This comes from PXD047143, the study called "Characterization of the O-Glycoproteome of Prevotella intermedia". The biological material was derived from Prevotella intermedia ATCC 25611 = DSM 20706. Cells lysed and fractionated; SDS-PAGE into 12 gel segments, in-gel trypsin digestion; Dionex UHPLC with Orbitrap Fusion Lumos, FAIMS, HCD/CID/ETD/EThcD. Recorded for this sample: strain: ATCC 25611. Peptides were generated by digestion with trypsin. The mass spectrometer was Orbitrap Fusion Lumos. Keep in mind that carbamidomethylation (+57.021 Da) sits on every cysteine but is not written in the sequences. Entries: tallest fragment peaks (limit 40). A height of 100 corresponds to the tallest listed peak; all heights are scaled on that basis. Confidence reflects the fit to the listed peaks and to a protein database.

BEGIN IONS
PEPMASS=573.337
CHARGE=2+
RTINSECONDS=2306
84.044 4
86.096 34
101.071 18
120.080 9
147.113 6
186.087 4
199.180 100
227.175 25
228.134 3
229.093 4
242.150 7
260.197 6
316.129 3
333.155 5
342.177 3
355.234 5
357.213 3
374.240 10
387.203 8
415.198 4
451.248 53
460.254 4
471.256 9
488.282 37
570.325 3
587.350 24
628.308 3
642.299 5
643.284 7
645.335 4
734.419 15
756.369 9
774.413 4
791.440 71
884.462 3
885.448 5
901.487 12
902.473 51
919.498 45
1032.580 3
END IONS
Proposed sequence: LIQGFVNNLK, probability 0.99
Modifications: none
Molecular formula: C53H88N14O14
Calculated mass: 1144.6604 Da
Matched intensity: 82%
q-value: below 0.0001
Stretches of unproven order: none
Peak labels: imm(Q-NH3) at 84.044, imm(L/I) at 86.096, imm(Q) at 101.071, imm(F) at 120.080, y_1 at 147.113, int(QG) at 186.087, a_2 at 199.180, b_2 at 227.175, int(NL) at 228.134, int(NN) at 229.093, int(IQ) at 242.150, y_2 at 260.197, int(QGF) at 333.155, int(NNL) at 342.177, b_3 at 355.234, y_3-NH3 at 357.213, y_3 at 374.240, y_8++ at 460.254, y_4-NH3 at 471.256, y_4 at 488.282, y_5-NH3 at 570.325, y_5 at 587.350, y_6 at 734.419, y_7-NH3 at 774.413, y_7 at 791.440, y_8-NH3 at 902.473, y_8 at 919.498, y_9 at 1032.580